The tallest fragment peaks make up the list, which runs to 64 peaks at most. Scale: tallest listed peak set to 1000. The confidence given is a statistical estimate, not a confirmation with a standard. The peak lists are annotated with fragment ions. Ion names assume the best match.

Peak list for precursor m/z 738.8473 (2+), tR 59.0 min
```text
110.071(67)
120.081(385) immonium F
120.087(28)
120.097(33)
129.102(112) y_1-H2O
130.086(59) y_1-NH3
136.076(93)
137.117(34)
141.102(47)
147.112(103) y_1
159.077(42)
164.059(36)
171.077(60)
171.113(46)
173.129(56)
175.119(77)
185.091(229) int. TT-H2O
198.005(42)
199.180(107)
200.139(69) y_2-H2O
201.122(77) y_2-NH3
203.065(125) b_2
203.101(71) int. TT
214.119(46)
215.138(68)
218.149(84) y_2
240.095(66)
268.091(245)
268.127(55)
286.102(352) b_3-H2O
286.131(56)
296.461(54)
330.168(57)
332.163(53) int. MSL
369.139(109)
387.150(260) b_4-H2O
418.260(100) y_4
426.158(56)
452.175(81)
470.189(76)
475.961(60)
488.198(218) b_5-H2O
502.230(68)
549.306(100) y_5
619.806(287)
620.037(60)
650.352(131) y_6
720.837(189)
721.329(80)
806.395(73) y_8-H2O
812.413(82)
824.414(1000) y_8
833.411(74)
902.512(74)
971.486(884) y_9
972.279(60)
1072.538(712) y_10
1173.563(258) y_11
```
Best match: DSTTTFSSTMSLAK, probability 99%
Chemical formula: C61H101N15O25S; Share of listed intensity explained: 66%; Backbone bonds with an ion: 10 of 13; Taxon: Homo sapiens; Order taken from the database: D1-S2, S11-L12

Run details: The sample originates from Homo sapiens. Enzyme used for proteolysis: trypsin. Ions fragmented via HCD.